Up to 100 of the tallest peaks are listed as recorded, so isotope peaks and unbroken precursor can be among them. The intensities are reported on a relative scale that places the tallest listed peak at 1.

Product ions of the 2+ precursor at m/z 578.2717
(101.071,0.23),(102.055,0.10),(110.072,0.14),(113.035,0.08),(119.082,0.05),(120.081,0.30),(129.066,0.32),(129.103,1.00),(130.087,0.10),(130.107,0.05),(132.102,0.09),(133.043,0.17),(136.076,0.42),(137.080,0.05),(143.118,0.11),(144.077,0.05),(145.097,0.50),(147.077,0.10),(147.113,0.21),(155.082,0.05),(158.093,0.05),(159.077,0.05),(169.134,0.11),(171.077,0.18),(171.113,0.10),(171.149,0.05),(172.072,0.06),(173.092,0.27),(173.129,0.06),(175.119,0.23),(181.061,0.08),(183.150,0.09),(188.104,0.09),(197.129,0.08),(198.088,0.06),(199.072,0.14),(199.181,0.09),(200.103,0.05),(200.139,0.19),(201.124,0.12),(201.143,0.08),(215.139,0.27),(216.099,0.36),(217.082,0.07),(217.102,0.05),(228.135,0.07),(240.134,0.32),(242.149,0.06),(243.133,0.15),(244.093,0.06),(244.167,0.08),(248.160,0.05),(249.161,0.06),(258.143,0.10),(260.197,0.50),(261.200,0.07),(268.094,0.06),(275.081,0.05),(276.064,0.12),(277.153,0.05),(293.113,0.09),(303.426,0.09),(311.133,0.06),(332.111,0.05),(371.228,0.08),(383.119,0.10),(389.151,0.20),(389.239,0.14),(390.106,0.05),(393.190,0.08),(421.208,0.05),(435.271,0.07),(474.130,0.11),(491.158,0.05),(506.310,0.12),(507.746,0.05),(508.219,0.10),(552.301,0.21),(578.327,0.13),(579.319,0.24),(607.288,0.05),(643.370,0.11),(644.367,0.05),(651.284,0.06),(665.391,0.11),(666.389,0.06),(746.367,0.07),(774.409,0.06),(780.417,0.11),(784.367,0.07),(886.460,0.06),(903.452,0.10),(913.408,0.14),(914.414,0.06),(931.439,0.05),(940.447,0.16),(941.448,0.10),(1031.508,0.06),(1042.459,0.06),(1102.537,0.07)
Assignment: TNC[Carbamidomethyl]DLYEKL
Reliability: firm
Mods: carbamidomethylation on C3
Chemical formula: C49H78N12O18S
Calculated mass: 1154.5278 Da
Precursor error: +0.9 ppm
Backbone bonds with an ion: 7 of 8
Protein match: Albumin (Alb, P07724)
Organism: Mus musculus
Measured neutral mass: 1154.529 Da
Peptide ends: one end was not made by the enzyme
Peak assignments:
y1 132.102
y2 260.197
y3 389.239
y4 552.301
y5 665.391
y6 780.417
y7 940.447
b2 216.099
b4 491.158
y3-H2O 371.228
b2-H2O 198.088
b2-NH3 199.072
b4-NH3 474.130
a2 188.104
internal C[Carbamidomethyl]DL 389.151
internal NC[Carbamidomethyl]D 390.106
internal YEK 421.208
imm E 102.055
imm C(cam) 133.043
imm Y 136.076
imm Y iso1 137.080
b2 iso1 217.102
y2 iso1 261.200
y5 iso1 666.389
y7 iso1 941.448

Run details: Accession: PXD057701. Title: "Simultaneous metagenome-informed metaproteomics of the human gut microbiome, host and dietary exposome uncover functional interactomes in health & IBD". Species listed for the study: Homo sapiens and Mus musculus. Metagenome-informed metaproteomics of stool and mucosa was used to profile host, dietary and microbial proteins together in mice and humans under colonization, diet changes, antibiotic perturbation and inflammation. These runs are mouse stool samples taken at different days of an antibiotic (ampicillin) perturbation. Peptides were produced with trypsin as the protease. MS2 fragmentation method: HCD.